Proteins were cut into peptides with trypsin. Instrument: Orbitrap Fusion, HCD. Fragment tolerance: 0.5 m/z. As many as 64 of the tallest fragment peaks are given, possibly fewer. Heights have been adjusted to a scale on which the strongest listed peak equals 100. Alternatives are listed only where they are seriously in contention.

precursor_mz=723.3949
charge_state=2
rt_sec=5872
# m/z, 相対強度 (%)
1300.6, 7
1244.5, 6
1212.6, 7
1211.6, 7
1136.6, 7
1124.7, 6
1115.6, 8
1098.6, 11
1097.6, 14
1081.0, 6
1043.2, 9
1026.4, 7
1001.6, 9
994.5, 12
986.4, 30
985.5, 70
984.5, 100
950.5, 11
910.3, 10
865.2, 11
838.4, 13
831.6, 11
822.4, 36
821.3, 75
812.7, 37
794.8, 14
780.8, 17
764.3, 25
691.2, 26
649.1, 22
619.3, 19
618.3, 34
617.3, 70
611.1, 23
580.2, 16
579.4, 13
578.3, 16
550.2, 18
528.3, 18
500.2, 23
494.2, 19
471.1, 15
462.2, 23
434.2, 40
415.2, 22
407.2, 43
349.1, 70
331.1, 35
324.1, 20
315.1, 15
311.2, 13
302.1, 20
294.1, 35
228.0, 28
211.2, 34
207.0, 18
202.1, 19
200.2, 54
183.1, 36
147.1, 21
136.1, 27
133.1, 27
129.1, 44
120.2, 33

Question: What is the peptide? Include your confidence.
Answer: FSNIYGFPIIFK
Probability: 99%

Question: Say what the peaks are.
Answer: 129.1 -> y1-H2O | 136.1 -> imm(Y) | 147.1 -> y1 | 207.0 -> a2 | 294.1 -> y2 | 331.1 -> b3-H2O | 349.1 -> b3 | 407.2 -> y3 | 434.2 -> a4 | 462.2 -> b4 | 617.3 -> y5 | 618.3 -> y5 M+1 | 764.3 -> y6 | 821.3 -> y7 | 822.4 -> y7 M+1 | 984.5 -> y8 | 985.5 -> y8 M+1 | 1097.6 -> y9 | 1098.6 -> y9 M+1 | 1124.7 -> a10 | 1211.6 -> y10

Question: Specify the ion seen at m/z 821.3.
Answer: That peak, m/z 821.3, is y7: the last 7 residues (GFPIIFK), charge 1+.

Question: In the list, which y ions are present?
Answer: y1, y2, y3, y5, y6, y7, y8, y9 and y10.

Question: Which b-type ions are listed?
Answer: b3 and b4.

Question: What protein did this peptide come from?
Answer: Pyruvate carboxylase (LOC108715122, A0A1L8GCZ4), residues 183 to 194.